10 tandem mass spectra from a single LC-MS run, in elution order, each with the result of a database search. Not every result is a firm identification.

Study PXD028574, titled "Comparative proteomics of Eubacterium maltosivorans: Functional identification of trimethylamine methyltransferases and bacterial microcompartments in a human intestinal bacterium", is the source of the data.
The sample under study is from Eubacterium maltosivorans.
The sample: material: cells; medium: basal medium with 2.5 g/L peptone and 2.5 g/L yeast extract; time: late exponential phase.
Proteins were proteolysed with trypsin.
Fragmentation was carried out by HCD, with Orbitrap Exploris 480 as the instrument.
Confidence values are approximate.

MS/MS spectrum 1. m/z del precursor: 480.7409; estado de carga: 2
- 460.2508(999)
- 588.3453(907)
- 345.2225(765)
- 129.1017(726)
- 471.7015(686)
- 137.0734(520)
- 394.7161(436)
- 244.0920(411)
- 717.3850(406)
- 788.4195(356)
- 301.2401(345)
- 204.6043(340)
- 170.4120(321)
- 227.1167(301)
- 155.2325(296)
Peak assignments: 244.0920 b(3), 345.2225 y(3), 394.7161 y(7)^2, 460.2508 y(4), 588.3453 y(5), 717.3850 y(6), 788.4195 y(7)
Putative peptide: GDAEKDIGR, 99%
Intensity explained: 55%
Bonds covered: 5 of 8
Protein match: KR domain-containing protein (CPZ25_009010, A0A4P9C7P3)
Protein's organism: Eubacterium maltosivorans
Residues whose order the peaks leave open: G1-D2, I7-R9

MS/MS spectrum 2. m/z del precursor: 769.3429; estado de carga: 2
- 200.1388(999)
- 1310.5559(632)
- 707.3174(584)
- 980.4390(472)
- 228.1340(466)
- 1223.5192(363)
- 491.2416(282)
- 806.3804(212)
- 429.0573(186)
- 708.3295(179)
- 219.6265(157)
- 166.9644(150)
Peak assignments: 200.1388 a(2), 228.1340 b(2), 491.2416 y(4), 707.3174 y(6), 806.3804 y(7), 980.4390 y(8), 1223.5192 y(10), 1310.5559 y(11)
Putative peptide: NLSNEC[+71.0371]VSETENK, 90%
Intensity explained: 86%
Bonds covered: 6 of 12
Protein match: Isoleucine--tRNA ligase (ileS, A0A4P9CAJ8)
Protein's organism: Eubacterium maltosivorans
Residues whose order the peaks leave open: N1-L2, N4-E5, S8-E9, T10-K13

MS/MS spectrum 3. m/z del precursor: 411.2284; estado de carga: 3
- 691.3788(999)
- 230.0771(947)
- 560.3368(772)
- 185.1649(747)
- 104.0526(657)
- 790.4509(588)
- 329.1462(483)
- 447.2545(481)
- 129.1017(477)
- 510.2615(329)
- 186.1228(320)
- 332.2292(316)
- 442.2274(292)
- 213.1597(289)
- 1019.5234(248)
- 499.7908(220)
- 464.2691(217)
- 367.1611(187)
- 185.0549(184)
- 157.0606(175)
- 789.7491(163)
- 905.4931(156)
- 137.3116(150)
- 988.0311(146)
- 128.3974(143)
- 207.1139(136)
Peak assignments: 104.0526 imm. M, 129.1017 y(1)-H2O, 185.1649 a(2), 186.1228 int(GK), 213.1597 b(2), 230.0771 int(NN[+0.9840]), 329.1462 int(VNN[+0.9840]), 332.2292 y(3), 442.2274 b(4), 447.2545 y(4), 510.2615 y(9)^2, 560.3368 y(5), 691.3788 y(6), 790.4509 y(7), 1019.5234 y(9)
Putative peptide: LVNN[+0.9840]VMLDGKK, 65%; LVN[+0.9840]NVMLDGKK, 35%
Too few site-determining ions to place the modification firmly.
Protein match: Small ribosomal subunit protein uS7 (rpsG, A0A4P9C8U5)
Protein's organism: Eubacterium maltosivorans

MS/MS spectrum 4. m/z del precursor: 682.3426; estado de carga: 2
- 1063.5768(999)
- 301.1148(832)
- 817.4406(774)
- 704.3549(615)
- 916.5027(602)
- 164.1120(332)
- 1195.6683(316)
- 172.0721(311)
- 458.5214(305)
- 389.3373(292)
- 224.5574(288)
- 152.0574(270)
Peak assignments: 172.0721 b(2), 301.1148 b(3), 704.3549 y(6), 817.4406 y(7), 916.5027 y(8), 1063.5768 y(9)
Putative peptide: NGEFVLNEEGKK, 90%
Intensity explained: 70%
Bonds covered: 5 of 11
Protein match: Bifunctional protein FolD (folD, A0A4P9CB19)
Protein's organism: Eubacterium maltosivorans
Residues whose order the peaks leave open: N1-G2, N7-K12

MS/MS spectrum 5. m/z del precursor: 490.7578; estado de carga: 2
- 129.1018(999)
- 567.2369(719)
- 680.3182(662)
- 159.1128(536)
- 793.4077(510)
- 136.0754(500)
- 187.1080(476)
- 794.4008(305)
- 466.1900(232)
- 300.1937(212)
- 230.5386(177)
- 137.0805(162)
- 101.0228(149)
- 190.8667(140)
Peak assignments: 159.1128 a(2), 187.1080 b(2), 300.1937 b(3), 466.1900 y(4), 567.2369 y(5), 680.3182 y(6), 793.4077 y(7)
Putative peptide: SVILTMGCR selected as M+1, 99%
Intensity explained: 58%
Bonds covered: 4 of 8
Protein match: FAD-dependent oxidoreductase (CPZ25_007860, A0A4P9C973)
Protein's organism: Eubacterium maltosivorans
Residues whose order the peaks leave open: S1-V2, M6-R9

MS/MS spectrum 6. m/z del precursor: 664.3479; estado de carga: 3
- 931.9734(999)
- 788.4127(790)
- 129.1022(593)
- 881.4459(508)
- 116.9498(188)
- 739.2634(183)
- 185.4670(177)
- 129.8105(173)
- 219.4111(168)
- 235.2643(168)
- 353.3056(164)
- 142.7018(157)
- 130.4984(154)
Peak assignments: 788.4127 y(12)^2, 881.4459 y(14)^2, 931.9734 y(15)^2
Putative peptide: KTGEPVYNAIVWQC[+71.0371]RR, 30%

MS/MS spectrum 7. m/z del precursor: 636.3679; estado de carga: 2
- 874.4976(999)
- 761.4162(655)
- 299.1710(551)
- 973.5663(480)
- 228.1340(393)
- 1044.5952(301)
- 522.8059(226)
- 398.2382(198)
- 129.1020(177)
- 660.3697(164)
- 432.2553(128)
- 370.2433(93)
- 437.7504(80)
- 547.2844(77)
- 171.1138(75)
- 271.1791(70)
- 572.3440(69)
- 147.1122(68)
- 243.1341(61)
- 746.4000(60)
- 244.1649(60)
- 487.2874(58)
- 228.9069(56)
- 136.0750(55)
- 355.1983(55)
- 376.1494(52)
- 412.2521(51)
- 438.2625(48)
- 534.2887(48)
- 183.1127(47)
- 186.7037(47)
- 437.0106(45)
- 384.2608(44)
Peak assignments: 129.1020 y(1)-H2O, 147.1122 y(1), 171.1138 int(AV), 228.1340 b(3), 299.1710 b(4), 370.2433 a(5), 398.2382 b(5), 432.2553 y(3), 437.7504 y(7)^2, 487.2874 y(8)^2, 522.8059 y(9)^2, 547.2844 y(4), 572.3440 y(10)^2, 660.3697 y(5), 761.4162 y(6), 874.4976 y(7), 973.5663 y(8), 1044.5952 y(9)
Putative peptide: GAVAVITIDREK, 99%
Intensity explained: 86%
Bonds covered: 9 of 11
Protein match: short-chain-enoyl-CoA hydratase (CPZ25_015200, A0A4P9CAJ7)
Protein's organism: Eubacterium maltosivorans
Residues whose order the peaks leave open: G1-A2, R10-E11

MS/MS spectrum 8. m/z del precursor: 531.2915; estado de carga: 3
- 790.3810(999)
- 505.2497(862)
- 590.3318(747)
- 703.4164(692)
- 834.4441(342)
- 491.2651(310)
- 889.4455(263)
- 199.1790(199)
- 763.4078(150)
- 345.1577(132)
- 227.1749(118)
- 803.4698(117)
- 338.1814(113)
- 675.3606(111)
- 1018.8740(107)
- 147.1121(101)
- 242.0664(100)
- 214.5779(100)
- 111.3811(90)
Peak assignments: 147.1121 y(1), 338.1814 b(6)^2, 345.1577 int(VC[+71.0371]A), 491.2651 y(4), 505.2497 b(4), 590.3318 y(5), 675.3606 b(6), 703.4164 y(6), 790.3810 b(7), 889.4455 b(8)
Putative peptide: RYANIGDVIVC[+71.0371]AVK, 70%

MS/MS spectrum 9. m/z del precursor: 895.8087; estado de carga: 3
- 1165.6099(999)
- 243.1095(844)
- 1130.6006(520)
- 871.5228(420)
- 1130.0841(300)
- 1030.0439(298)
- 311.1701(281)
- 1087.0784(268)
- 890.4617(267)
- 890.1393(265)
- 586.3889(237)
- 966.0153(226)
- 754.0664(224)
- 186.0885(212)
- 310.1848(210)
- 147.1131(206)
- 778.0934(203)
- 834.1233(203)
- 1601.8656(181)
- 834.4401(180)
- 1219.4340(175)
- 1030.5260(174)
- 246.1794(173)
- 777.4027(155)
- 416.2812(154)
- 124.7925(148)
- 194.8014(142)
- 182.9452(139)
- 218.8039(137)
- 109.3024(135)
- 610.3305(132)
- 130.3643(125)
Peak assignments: 147.1131 y(1), 186.0885 b(2), 243.1095 b(3), 246.1794 y(2), 416.2812 y(4), 586.3889 y(6), 610.3305 b(7)-NH3, 871.5228 y(9), 890.1393 prec-NH3^3, 1030.0439 y(19)^2, 1130.0841 y(21)^2, 1165.6099 y(22)^2, 1601.8656 y(15)
Putative peptide: ANGIASLEEAKAIC[+71.0371]DEKGIDVAGIVK, 35%

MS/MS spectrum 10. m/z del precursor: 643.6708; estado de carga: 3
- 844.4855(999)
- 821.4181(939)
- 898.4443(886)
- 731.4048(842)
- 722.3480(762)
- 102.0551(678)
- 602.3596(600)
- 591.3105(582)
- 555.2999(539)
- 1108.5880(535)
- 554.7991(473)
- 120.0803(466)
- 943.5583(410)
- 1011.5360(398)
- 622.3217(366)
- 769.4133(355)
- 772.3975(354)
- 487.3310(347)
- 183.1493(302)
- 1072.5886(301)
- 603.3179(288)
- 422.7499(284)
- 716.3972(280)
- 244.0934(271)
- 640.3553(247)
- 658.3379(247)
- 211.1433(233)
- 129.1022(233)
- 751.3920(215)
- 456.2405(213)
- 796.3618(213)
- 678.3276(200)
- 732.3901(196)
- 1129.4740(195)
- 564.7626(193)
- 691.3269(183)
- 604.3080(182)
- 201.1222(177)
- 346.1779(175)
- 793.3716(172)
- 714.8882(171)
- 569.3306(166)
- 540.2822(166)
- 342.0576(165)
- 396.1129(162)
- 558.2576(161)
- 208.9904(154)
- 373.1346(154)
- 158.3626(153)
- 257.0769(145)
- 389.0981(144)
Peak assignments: 102.0551 imm. E, 129.1022 y(1)-H2O, 456.2405 y(4), 554.7991 y(10)^2, 555.2999 y(10)^2 M+1, 569.3306 y(5), 591.3105 b(5), 640.3553 y(6), 722.3480 b(6), 751.3920 y(7)-H2O, 769.4133 y(7), 821.4181 b(7), 898.4443 y(8), 1011.5360 y(9), 1108.5880 y(10)
Putative peptide: KGEYIMVPLEEALET[-18.0106]PK, 50%; KGEYIMVPLEEALE[-18.0106]TPK, 40%
Too few site-determining ions to place the modification firmly.
Protein match: ATP-dependent 6-phosphofructokinase (pfkA, A0A4P9C8Y5)
Protein's organism: Eubacterium maltosivorans